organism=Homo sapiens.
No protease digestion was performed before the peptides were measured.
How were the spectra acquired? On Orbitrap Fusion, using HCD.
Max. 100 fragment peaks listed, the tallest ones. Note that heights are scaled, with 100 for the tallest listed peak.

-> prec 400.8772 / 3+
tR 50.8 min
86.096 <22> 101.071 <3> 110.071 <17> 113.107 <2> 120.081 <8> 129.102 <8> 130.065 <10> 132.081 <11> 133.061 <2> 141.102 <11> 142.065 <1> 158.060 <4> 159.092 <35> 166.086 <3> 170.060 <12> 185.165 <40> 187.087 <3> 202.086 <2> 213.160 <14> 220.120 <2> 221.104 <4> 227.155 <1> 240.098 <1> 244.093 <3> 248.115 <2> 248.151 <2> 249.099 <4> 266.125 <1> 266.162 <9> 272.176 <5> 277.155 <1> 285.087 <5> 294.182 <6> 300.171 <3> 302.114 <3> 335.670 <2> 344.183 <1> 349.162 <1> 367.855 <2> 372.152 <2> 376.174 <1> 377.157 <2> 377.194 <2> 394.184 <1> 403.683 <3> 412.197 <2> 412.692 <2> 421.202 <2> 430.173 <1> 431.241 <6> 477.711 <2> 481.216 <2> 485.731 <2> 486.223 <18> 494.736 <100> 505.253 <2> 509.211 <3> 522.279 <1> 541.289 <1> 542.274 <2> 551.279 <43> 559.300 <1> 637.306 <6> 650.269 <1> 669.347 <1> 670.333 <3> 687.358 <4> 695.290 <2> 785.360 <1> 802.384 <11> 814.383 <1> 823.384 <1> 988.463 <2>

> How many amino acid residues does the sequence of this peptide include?
It has 9 residues.

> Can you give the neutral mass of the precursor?
1199.610 Da, from (m/z − 1.00728) × 3.

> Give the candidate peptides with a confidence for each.
  VLWDQQHKF | 99%

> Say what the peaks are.
y7++ at 494.736; y8++ at 551.279; a2 at 185.165; imm(W) at 159.092; imm(L/I) at 86.096; y7-NH3++ at 486.223; imm(H) at 110.071; b2 at 213.160; y6 at 802.384; internal HK at 266.162; imm(F) at 120.081; y3 at 431.241; y2 at 294.182; internal LW-CO at 272.176; y5 at 687.358; internal DQ at 244.093; internal DQQH at 509.211; internal WD at 302.114; internal LW at 300.171; y1 at 166.086; y5-NH3 at 670.333; imm(Q) at 101.071; internal DQQ at 372.152; y4-NH3 at 542.274; y7 at 988.463; y8+++ at 367.855; y7-H2O++ at 485.731; y5-NH3++ at 335.670; y5++ at 344.183; y2-NH3 at 277.155; y6-NH3 at 785.360; internal WDQ at 430.173; y4 at 559.300; y4-H2O at 541.289; internal QQH at 394.184; internal QH at 266.125; internal QQHK at 522.279